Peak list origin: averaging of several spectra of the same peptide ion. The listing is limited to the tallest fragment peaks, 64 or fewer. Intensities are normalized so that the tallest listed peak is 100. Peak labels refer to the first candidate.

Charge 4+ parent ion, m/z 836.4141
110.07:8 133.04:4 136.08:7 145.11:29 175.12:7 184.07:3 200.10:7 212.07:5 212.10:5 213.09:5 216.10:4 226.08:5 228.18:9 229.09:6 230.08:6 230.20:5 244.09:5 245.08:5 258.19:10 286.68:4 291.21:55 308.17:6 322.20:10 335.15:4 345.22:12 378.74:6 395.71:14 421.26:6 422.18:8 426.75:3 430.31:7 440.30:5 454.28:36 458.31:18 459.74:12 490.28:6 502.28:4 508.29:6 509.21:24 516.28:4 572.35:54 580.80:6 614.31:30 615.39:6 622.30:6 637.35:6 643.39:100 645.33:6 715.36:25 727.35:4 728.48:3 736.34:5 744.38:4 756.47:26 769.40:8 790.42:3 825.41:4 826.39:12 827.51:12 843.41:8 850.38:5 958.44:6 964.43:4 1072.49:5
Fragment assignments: {"y1": 291.21, "y2": 454.28, "y3": 614.31, "y4": 715.36, "y5": 843.41, "y6": 958.44, "y7": 1072.49, "b1": 258.19, "b2": 345.22, "b3": 458.31, "b4": 572.35, "b5": 643.39, "b6": 756.47, "b7": 827.51, "y5-18": 825.41, "y5-17": 826.39, "b3-18": 440.30, "a1": 230.20, "a3": 430.31, "a5": 615.39, "a6": 728.48, "internal-AQ": 200.10, "internal-TN": 216.10, "internal-DN": 230.08, "internal-DQ": 244.09, "internal-NK[iTRAQ4plex]D": 502.28, "immonium C(cam)": 133.04, "immonium Y": 136.08, "tag ion": 145.11}
Top candidate: [iTRAQ4plex]-ISINALAQTNQNK[iTRAQ4plex]DNQNDNDQTC[Carbamidomethyl]YK[iTRAQ4plex]
Est. probability: 99%
Also possible: none in contention
Modified residues: an iTRAQ 4-plex tag on the N-terminus, an iTRAQ 4-plex tag on K13, carbamidomethylation on C23 and an iTRAQ 4-plex tag on K25 | Calculated mass: 3341.6272 Da | Order taken from the database: Q8-D18

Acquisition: The sample material stems from Plasmodium falciparum. The fragments were produced by HCD.